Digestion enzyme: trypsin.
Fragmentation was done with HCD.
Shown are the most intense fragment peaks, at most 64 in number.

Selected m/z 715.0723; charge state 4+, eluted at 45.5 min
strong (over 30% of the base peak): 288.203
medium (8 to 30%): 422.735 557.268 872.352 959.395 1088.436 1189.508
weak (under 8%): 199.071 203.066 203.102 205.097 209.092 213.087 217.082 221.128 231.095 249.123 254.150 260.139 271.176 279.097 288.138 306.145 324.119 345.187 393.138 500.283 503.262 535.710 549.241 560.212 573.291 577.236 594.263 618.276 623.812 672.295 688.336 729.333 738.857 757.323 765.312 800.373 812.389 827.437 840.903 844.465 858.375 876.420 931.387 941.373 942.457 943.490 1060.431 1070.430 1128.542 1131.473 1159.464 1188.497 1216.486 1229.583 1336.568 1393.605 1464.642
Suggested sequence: EPDNRYDSEAGFTETWDSTRPDLR
Confidence in the match: strong
Molecular formula: C121H177N35O46
Mass error: +0.5 ppm
Share of listed intensity explained: 73%
Precursor neutral mass: 2856.260 Da
Order not shown by the fragments: E1-E9, W16-D17, S18-R20, P21-D22, L23-R24
Labelled peaks: internal-SE-H2O at 199.07, internal-DS at 203.07, internal-GF at 205.10, b2-H2O at 209.09, internal-PD at 213.09, internal-SE at 217.08, internal-FT-CO at 221.13, internal-FT at 249.12, y2-NH3 at 271.18, internal-YD at 279.10, y2 at 288.20, internal-GFT at 306.15, b3-H2O at 324.12, internal-STR at 345.19, y7(2+) at 422.74, y4 at 500.28, internal-DNRY at 549.24, y9(2+) at 573.29, b5-H2O at 594.26, y10(2+) at 623.81, y11(2+) at 688.34, y12(2+) at 738.86, b6-H2O at 757.32, y13(2+) at 812.39, y7-NH3 at 827.44, y14(2+) at 840.90, y7 at 844.47, b7-H2O at 872.35, y15(2+) at 876.42, b16-NH3(2+) at 941.37, y8-NH3 at 942.46, b9-H2O at 1088.44, y9-NH3 at 1128.54, b10-H2O at 1159.46, b11-H2O at 1216.49, y10-NH3 at 1229.58